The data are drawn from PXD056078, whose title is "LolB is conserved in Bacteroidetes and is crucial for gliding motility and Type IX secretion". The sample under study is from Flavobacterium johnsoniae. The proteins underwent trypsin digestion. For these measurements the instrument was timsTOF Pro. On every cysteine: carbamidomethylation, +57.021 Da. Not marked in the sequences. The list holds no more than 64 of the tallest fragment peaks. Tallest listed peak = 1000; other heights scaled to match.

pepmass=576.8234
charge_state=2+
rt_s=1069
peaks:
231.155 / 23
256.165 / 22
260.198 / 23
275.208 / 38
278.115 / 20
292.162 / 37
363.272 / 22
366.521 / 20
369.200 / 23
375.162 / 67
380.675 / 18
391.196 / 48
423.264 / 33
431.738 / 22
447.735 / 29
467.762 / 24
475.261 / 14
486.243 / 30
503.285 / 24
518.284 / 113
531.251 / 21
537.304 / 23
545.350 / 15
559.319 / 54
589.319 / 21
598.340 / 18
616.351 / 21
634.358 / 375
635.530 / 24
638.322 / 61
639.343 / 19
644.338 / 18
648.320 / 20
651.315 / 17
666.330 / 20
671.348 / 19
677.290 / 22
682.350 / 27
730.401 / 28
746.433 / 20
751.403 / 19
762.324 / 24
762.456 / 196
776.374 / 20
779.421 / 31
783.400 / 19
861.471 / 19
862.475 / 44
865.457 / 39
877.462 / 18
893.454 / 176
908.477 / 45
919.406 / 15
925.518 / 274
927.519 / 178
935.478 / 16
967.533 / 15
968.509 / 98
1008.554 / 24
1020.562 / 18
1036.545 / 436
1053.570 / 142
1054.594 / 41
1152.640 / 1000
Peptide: VQYKPNYIK (99%)
Modified residues: none | Share of listed intensity explained: 66% | Cleavages seen: 7 of 8 | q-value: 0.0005 | Observed mass: 1151.632 Da | Specificity: one end was not made by the enzyme | Stretches of unproven order: I8-K9
Fragment annotation: 260.198: y2+ | 278.115: NY internal | 391.196: b3+ | 423.264: y3+ | 537.304: y4+ | 598.340: b5-H2O+ | 616.351: b5+ | 634.358: y5+ | 730.401: b6+ | 762.456: y6+ | 865.457: a7+ | 893.454: b7+ | 908.477: y7-NH3+ | 925.518: y7+ | 1036.545: y8-NH3+ | 1053.570: y8+ | 1152.640: parent+